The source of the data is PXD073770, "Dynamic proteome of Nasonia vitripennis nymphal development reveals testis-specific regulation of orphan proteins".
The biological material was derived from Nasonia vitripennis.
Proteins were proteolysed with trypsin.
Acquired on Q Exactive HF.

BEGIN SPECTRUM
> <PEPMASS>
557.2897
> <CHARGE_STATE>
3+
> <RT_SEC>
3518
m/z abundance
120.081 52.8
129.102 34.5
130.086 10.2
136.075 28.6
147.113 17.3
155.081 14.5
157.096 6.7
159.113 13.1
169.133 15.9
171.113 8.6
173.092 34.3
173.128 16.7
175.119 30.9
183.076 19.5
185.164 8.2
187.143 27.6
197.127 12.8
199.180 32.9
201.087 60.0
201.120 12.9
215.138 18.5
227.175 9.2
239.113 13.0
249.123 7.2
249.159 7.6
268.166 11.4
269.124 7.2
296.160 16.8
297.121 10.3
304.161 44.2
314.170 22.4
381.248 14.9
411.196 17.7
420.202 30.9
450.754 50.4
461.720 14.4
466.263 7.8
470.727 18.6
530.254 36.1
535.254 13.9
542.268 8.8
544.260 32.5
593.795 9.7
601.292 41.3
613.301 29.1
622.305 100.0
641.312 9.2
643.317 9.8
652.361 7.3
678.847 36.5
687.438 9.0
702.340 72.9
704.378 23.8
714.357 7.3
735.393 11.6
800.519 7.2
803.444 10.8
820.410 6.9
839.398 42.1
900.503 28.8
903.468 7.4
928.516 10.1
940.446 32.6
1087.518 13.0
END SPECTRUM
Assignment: EALIGVFTHTAPEER [0.99]
Modifications: none
Share of listed intensity explained: 68%
Order not fixed by the main ion series: E1-A2, P12-E13
Ion assignments: 120.081 is Imm-F, 129.102 is int GV-CO, 157.096 is int GV, 171.113 is int IG, 173.092 is a(2), 175.119 is y(1), 183.076 is b(2)-H2O, 199.180 is int LI-CO, 201.087 is b(2), 227.175 is int LI, 239.113 is int TH, 249.123 is int FT, 296.160 is b(3)-H2O, 304.161 is y(2), 314.170 is b(3), 411.196 is y(7)-H2O²⁺, 420.202 is y(7)²⁺, 461.720 is y(8)-H2O²⁺, 466.263 is b(5)-H2O, 470.727 is y(8)²⁺, 530.254 is y(4), 535.254 is y(9)-H2O²⁺, 544.260 is y(9)²⁺, 593.795 is y(10)²⁺, 601.292 is y(5), 613.301 is y(11)-H2O²⁺, 622.305 is y(11)²⁺, 678.847 is y(12)²⁺, 702.340 is y(6), 735.393 is y(13)²⁺, 839.398 is y(7), 940.446 is y(8), 1087.518 is y(9)